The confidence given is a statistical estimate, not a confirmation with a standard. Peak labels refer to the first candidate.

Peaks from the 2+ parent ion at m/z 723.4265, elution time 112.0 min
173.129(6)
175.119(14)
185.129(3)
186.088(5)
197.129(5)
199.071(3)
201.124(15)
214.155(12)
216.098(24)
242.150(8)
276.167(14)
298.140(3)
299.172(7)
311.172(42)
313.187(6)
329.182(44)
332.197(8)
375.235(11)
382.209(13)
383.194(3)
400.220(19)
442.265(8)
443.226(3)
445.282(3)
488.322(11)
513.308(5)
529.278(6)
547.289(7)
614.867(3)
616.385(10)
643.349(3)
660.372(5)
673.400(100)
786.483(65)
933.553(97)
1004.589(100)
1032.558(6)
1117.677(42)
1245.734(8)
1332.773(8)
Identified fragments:
y9	1004.59
y6	673.40
y8	933.55
y7	786.48
b3	329.18
b3-H2O	311.17
y10	1117.68
internal SQ	216.10
internal SQLA	400.22
b2	201.12
y1	175.12
y2	276.17
internal QL-CO	214.16
y4	488.32
y3	375.24
b4	442.27
y11	1245.73
internal QL	242.15
internal LAF	332.20
y12	1332.77
internal LGQ	299.17
internal QLA	313.19
a2	173.13
internal GQ	186.09
b6	660.37
b5	513.31
internal LA	185.13
internal LAFL	445.28
b6-NH3	643.35
Peptide candidates:
  ISQLAFLGQIVTR - very high
Modified residues: none
Elemental formula: C66H112N18O18
Calculated mass: 1444.8402 Da
Error: -1.2 ppm
Matched intensity: 92%
Backbone bonds with an ion: 11 of 12
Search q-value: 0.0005
Residues the ladder does not order: G8-Q9

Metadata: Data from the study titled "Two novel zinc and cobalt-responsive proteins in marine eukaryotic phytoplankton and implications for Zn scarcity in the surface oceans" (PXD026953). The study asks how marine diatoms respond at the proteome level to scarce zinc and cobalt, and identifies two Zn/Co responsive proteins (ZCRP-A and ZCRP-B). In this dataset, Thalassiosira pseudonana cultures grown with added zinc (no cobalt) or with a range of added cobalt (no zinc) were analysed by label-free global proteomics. Experimental condition: organism: Thalassiosira pseudonana; strain: CCMP1335; material: whole cells; treatment: cobalt added (no zinc); time: log phase; medium: EDTA-buffered trace metal seawater medium. Digestion: trypsin. Data acquired on Q Exactive.